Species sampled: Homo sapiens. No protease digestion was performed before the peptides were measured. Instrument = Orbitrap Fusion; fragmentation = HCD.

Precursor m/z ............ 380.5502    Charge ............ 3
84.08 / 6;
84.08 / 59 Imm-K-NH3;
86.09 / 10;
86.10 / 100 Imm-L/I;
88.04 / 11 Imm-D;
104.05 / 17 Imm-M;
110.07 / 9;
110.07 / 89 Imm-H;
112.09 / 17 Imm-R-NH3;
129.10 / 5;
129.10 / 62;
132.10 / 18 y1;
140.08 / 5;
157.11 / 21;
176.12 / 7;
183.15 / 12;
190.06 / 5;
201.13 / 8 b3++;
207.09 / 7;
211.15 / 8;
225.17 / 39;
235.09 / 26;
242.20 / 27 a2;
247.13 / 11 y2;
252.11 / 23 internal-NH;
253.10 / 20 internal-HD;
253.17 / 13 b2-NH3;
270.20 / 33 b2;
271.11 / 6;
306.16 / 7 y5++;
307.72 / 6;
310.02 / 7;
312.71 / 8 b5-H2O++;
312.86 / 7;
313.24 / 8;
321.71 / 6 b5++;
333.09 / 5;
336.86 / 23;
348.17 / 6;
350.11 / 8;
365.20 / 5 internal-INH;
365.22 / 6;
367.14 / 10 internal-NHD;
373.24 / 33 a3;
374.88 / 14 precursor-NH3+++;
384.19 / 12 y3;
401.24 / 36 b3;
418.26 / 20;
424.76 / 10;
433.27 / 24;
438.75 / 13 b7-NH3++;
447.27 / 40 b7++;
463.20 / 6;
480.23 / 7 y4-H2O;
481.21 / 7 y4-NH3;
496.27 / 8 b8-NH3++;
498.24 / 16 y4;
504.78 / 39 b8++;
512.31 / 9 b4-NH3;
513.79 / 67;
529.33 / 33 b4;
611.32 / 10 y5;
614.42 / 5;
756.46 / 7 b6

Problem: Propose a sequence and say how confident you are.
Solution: RLMKINHDL
Reliability: 99%

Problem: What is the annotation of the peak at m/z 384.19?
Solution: The m/z 384.19 peak is y3, meaning the last 3 residues (HDL), charge 1+.

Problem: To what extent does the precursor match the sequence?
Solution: The deviation from the calculated m/z of 380.5500 is +0.6 ppm.